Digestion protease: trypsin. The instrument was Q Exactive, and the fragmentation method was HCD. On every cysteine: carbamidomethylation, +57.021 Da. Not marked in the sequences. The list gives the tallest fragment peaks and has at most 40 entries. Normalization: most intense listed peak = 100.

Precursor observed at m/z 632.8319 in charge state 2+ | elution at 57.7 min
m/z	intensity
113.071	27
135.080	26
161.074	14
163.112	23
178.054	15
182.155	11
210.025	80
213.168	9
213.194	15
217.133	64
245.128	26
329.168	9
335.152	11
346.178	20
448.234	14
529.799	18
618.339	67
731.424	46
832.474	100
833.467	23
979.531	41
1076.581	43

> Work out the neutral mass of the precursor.
The value is 1263.649 Da, the product of (m/z − 1.00728) and 2.

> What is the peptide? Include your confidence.
1. GMPFTLGLICR: 99%

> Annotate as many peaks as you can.
161.074: a2 | 217.133: int. PF-CO | 245.128: int. PF | 335.152: y2 | 346.178: int. PFT | 448.234: y3 | 529.799: y9-H2O++ | 618.339: y5 | 731.424: y6 | 832.474: y7 | 979.531: y8 | 1076.581: y9

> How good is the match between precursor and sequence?
The theoretical value, m/z 632.8307, yields a relative error of +1.9 ppm.

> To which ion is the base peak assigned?
That's y7 at m/z 832.474, in other words the last 7 residues (TLGLICR), charge 1+.

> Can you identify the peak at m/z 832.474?
m/z 832.474 is y7: the last 7 residues (TLGLICR), charge 1+.

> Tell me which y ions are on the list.
y2, y3, y5, y6, y7, y8 and y9.